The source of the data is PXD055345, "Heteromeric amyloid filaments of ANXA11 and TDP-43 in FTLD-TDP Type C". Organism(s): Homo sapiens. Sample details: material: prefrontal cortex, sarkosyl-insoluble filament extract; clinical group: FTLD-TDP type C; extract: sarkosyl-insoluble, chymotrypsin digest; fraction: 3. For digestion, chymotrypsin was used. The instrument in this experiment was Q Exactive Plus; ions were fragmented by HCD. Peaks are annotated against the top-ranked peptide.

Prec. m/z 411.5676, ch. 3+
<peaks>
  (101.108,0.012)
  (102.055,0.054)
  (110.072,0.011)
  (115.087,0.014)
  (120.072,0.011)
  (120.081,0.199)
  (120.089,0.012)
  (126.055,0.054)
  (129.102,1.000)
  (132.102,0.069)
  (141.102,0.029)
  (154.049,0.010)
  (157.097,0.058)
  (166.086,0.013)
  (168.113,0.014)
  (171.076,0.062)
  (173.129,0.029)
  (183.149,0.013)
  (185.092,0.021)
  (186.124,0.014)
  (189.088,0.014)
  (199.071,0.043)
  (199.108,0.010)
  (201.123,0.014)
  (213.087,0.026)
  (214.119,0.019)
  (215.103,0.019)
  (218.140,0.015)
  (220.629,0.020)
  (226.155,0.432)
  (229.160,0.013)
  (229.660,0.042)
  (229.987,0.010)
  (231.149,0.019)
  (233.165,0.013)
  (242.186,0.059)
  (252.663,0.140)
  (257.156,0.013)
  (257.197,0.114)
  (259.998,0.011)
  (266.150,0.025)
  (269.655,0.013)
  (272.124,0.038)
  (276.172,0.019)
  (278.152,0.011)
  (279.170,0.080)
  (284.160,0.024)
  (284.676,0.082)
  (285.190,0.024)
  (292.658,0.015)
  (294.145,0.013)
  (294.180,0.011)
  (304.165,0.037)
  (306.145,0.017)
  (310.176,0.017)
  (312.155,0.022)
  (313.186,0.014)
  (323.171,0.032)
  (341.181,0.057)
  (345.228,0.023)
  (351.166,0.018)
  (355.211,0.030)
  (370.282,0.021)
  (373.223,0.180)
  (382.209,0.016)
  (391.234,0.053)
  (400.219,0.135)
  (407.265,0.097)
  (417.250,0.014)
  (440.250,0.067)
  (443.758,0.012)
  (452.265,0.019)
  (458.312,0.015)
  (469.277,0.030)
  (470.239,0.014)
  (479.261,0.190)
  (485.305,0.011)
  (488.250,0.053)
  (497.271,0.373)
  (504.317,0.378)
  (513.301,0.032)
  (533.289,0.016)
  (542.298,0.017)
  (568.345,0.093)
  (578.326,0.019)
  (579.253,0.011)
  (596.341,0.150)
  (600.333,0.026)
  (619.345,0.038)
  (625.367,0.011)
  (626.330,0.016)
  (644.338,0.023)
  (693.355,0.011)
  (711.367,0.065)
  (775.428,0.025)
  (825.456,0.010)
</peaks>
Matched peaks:
132.102 → y1
279.170 → y2
407.265 → y3
504.317 → y4
252.663 → y4^2
619.345 → y5
310.176 → y5^2
775.428 → y7
452.265 → y8^2
443.758 → y8-NH3^2
199.071 → b2-H2O
312.155 → b3-H2O
440.250 → b4-H2O
220.629 → b4-H2O^2
497.271 → b5-H2O
596.341 → b6-H2O
711.367 → b7-H2O
542.298 → b10-H2O^2
102.055 → a1
189.088 → a2
272.124 → int(GVD)
285.190 → int(KGV)
341.181 → int(DPK)
373.223 → int(PKF)
400.219 → int(KGVD)
488.250 → int(DPKF)
101.108 → imm. K
120.081 → imm. F
Leading candidate: ESLKGVDPKFL - 99%
Molecular formula: C57H93N13O17
Mass error: -0.2 ppm
Share of listed intensity explained: 43%
Backbone bonds with an ion: 7 of 10
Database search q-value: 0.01
Species: Homo sapiens
Observed mass: 1231.681 Da